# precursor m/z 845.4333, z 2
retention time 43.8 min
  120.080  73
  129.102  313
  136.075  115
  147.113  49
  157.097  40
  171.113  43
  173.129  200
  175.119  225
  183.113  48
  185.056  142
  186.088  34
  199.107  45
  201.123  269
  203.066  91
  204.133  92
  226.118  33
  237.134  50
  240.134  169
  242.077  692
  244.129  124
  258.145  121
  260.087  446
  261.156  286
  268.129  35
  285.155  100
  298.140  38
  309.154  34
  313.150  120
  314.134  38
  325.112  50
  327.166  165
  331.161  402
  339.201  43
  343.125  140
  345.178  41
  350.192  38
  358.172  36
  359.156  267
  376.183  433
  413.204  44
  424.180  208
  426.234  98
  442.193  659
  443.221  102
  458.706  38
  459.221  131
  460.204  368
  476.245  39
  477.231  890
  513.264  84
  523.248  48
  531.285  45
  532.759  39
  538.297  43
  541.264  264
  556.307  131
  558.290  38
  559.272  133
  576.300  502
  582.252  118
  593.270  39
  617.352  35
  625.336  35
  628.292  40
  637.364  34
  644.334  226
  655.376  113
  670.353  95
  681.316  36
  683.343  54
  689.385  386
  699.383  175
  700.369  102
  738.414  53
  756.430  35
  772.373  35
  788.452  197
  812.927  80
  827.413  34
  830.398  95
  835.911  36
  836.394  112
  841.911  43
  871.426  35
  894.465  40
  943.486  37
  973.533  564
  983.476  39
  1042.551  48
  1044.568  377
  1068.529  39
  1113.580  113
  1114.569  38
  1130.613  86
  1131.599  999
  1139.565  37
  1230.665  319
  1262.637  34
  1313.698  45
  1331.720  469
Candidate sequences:
  DSGVTVSAGQVLVTN[+0.9840]GGK, very high
Modifications: deamidation on N15; Elemental formula: C70H120N20O28; Calculated monoisotopic mass: 1688.8581 Da; Precursor mass error: -3.6 ppm; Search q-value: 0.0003; Precursor neutral mass: 1688.852 Da; Stretches of unproven order: D1-S2, G9-Q10
Identified fragments:
m/z 147.113: y1
m/z 204.133: y2
m/z 261.156: y3
m/z 376.183: y4
m/z 477.231: y5
m/z 576.300: y6
m/z 689.385: y7
m/z 788.452: y8
m/z 973.533: y10
m/z 1044.568: y11
m/z 1131.599: y12
m/z 1230.665: y13
m/z 1331.720: y14
m/z 203.066: b2
m/z 260.087: b3
m/z 359.156: b4
m/z 460.204: b5
m/z 559.272: b6
m/z 1114.569: b12
m/z 129.102: y1-H2O
m/z 244.129: y3-NH3
m/z 358.172: y4-H2O
m/z 459.221: y5-H2O
m/z 558.290: y6-H2O
m/z 1113.580: y12-H2O
m/z 1313.698: y14-H2O
m/z 185.056: b2-H2O
m/z 242.077: b3-H2O
m/z 442.193: b5-H2O
m/z 541.264: b6-H2O
m/z 628.292: b7-H2O
m/z 983.476: b11-H2O
m/z 331.161: a4
m/z 157.097: internal GV
m/z 173.129: internal VT-CO
m/z 183.113: internal VT-H2O
m/z 186.088: internal GQ
m/z 201.123: internal VT
m/z 240.134: internal GVT-H2O
m/z 258.145: internal GVT
m/z 285.155: internal GQV
m/z 345.178: internal SGVT

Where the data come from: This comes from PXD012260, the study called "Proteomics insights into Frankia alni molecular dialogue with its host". Organism(s): Frankia alni ACN14a. Experimental condition: strain: ACN14a. For digestion, trypsin was used. The peptides were measured on Q Exactive.